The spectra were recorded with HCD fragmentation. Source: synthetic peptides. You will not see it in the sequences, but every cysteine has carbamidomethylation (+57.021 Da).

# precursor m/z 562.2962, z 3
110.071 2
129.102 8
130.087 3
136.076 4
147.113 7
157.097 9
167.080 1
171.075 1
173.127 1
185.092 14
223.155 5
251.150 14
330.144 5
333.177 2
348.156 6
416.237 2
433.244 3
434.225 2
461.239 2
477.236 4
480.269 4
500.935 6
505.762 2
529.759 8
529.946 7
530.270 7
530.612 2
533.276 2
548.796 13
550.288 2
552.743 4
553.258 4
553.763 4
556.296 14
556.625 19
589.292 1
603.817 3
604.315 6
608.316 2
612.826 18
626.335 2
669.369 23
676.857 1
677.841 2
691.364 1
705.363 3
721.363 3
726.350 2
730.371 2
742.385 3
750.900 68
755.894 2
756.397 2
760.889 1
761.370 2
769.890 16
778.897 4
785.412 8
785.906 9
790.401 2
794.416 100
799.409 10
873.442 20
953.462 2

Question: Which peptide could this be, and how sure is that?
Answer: {"PSYIQHQRIQTGEK": "99%"}

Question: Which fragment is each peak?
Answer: y1 = 147.113; y3 = 333.177; y4 = 434.225; y7^2 = 416.237; y8^2 = 480.269; y9^2 = 548.796; y10^2 = 612.826; y11^2 = 669.369; y12^2 = 750.900; y12^3 = 500.935; y13^2 = 794.416; y13^3 = 529.946; b2 = 185.092; b3 = 348.156; b4 = 461.239; b5 = 589.292; b6 = 726.350; b8^2 = 505.762; b10^2 = 626.335; b11^2 = 676.857; b12^2 = 705.363; b13^2 = 769.890; y1-H2O = 129.102; y1-NH3 = 130.087; y10-H2O^2 = 603.817; y10-NH3^2 = 604.315; y12-NH3^2 = 742.385; y13-H2O^2 = 785.412; y13-NH3^2 = 785.906; b2-H2O = 167.080; b3-H2O = 330.144; b13-H2O^2 = 760.889; b13-NH3^2 = 761.370; a2 = 157.097; a4 = 433.244; precursor-H2O^3 = 556.296; precursor-NH3^3 = 556.625; internal QHQR = 550.288; imm. H = 110.071; imm. Y = 136.076